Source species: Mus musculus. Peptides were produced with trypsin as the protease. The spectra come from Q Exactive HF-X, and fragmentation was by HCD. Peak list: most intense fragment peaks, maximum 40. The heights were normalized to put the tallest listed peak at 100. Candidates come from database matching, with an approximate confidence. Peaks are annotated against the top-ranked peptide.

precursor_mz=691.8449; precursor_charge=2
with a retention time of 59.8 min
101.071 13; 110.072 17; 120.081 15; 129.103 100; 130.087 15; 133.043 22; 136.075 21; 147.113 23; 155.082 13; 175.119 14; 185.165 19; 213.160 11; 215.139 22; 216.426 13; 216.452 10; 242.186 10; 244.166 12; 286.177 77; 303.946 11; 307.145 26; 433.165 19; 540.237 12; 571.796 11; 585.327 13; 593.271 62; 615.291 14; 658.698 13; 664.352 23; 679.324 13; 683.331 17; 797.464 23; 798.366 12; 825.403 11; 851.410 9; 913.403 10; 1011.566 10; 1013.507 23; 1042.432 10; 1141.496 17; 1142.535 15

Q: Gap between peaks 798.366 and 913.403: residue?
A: Peak-to-peak difference 115.037; matches asparagine (N) with deamidation, residue mass 115.027.

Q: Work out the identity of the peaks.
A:
129.103 → y(1)-H2O
307.145 → y(2)
147.113 → y(1)
133.043 → C(cam) immonium
1141.496 → y(10)
683.331 → p-NH3²⁺
120.081 → F immonium
130.087 → y(1)-NH3
585.327 → b(5)
798.366 → y(7)
242.186 → b(2)
1042.432 → y(9)
913.403 → y(8)

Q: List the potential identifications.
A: KLVEN[+0.9840]GGMFVC[+57.0215]K
Confidence in the match: 0.99

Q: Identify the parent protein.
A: Transcription elongation factor SPT5 (Supt5h, O55201), residues 626 to 637.